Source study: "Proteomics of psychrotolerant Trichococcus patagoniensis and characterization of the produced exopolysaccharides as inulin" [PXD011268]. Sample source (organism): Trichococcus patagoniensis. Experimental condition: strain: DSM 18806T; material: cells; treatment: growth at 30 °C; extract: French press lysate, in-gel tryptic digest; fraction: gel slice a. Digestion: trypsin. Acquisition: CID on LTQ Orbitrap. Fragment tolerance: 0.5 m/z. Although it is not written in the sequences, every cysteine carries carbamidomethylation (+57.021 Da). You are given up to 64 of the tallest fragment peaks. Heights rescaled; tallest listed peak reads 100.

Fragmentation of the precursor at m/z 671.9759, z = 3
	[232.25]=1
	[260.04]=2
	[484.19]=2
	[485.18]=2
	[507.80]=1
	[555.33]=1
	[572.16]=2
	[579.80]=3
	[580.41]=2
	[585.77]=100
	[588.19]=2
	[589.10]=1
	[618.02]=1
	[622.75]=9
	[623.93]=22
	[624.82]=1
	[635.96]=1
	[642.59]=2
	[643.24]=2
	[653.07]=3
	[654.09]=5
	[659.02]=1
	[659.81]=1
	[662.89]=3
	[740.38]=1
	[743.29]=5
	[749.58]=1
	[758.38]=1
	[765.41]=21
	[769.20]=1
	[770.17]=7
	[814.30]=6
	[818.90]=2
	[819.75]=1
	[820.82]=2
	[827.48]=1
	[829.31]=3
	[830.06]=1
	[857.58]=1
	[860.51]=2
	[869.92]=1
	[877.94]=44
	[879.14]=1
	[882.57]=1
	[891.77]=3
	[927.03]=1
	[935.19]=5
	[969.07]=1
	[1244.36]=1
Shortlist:
1. SGDPQWVTESIAGMAHDGR, confident, 99%
Modified residues: none; Molecular formula: C84H128N26O30S; Precursor error: +2.4 ppm; Intensity explained: 80%; Bonds covered: 9 of 18; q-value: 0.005; From protein: Formate acetyltransferase (C8U37_10827, A0A2T5IKY9); Residues: 317-335; Cleavage: one end was not made by the enzyme
Ion assignments:
- 585.77: y16(3+)
- 877.94: y16(2+)
- 623.93: y17(3+)
- 765.41: y14(2+)
- 622.75: y12(2+)
- 770.17: b7
- 814.30: y8
- 743.29: y7
- 654.09: b6-NH3
- 829.31: y15(2+)
- 891.77: b17(2+)
- 572.16: y11(2+)